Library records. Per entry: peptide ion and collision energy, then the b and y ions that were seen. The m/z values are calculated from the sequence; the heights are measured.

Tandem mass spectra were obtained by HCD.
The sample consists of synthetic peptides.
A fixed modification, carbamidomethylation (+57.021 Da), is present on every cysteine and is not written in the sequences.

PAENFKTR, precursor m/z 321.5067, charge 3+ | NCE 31
* 169.10/14 <b2>
* 175.12/70 <y1>
* 276.17/100 <y2>
* 298.14/9 <b3>
* 333.19/16 <y5^2+>
* 397.71/8 <y6^2+>
* 404.26/36 <y3>
* 412.18/7 <b4>
* 433.23/22 <y7^2+>
* 551.33/27 <y4>
* 665.37/37 <y5>
* 794.42/5 <y6>

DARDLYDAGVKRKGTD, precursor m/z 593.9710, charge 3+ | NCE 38
* 134.04/26 <y1>
* 187.07/16 <b2>
* 229.60/3 <b4^2+>
* 235.09/6 <y2>
* 343.17/8 <b3>
* 352.71/12 <y6^2+>
* 402.24/11 <y7^2+>
* 420.21/13 <y4>
* 425.19/5 <b7^2+>
* 430.75/32 <y8^2+>
* 458.20/27 <b4>
* 466.27/84 <y9^2+>
* 523.78/8 <y10^2+>
* 571.28/46 <b5>
* 576.31/20 <y5>
* 704.40/49 <y6>
* 719.37/8 <y13^2+>
* 734.35/39 <b6>
* 744.90/5 <b13^2+>
* 803.47/10 <y7>
* 832.94/3 <y15^2+>
* 849.37/100 <b7>
* 860.49/36 <y8>
* 920.41/6 <b8>
* 931.53/15 <y9>
* 977.43/26 <b9>
* 1046.56/13 <y10>
* 1076.50/3 <b10>

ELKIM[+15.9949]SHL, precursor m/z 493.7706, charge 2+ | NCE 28
* 132.10/15 <y1>
* 243.13/27 <b2>
* 269.16/24 <y2>
* 356.19/24 <y3>
* 372.71/100 <y6^2+>
* 428.22/64 <b7^2+>
* 429.25/48 <y7^2+>
* 484.31/6 <b4>
* 503.23/58 <y4>
* 616.31/94 <y5>
* 631.35/6 <b5>
* 744.41/91 <y6>
* 855.44/15 <b7>